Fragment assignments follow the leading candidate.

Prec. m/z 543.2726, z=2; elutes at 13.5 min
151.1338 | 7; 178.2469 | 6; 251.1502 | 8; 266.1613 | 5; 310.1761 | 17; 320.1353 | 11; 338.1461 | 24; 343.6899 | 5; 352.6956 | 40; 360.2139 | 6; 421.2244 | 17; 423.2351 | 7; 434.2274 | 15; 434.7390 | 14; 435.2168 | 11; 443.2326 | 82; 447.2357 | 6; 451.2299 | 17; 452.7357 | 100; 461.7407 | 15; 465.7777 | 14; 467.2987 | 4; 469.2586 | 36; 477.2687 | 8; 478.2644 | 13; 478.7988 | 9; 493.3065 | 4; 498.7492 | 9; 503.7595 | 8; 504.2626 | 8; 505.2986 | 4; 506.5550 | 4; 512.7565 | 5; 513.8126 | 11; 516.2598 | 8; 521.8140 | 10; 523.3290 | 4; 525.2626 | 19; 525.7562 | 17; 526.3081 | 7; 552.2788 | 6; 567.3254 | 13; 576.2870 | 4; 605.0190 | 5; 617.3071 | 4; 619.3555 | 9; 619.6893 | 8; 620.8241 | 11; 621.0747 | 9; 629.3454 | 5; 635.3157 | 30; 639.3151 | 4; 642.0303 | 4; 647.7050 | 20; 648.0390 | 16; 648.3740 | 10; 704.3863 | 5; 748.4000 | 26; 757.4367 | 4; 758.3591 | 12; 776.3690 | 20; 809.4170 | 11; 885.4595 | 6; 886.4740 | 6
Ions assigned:
y2: 310.1761
y3: 447.2357
y5: 635.3157
y6: 748.4000
y7: 885.4595
y7^2: 443.2326
b3: 338.1461
b4: 451.2299
b5: 552.2788
b6: 639.3151
b7: 776.3690
b8^2: 452.7357
y4-18: 516.2598
y5-18: 617.3071
y7-18^2: 434.2274
y8-18^2: 498.7492
b3-18: 320.1353
b7-18: 758.3591
a4: 423.2351
int. HL: 251.1502
int. HK: 266.1613
Top hit: AEHLTSHKY [0.99]
Elemental formula: C48H72N14O15
Theoretical neutral mass: 1084.5302 Da
Mass error: +0.5 ppm
Matched intensity: 48%
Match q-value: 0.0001
Protein's organism: Homo sapiens
Observed mass: 1084.531 Da
Residues the ladder does not order: A1-E2

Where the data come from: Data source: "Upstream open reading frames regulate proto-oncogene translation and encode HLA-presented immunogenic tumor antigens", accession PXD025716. The biological material was derived from Homo sapiens. Protease treatment was omitted before the peptides were measured. Fragmentation was done with CID.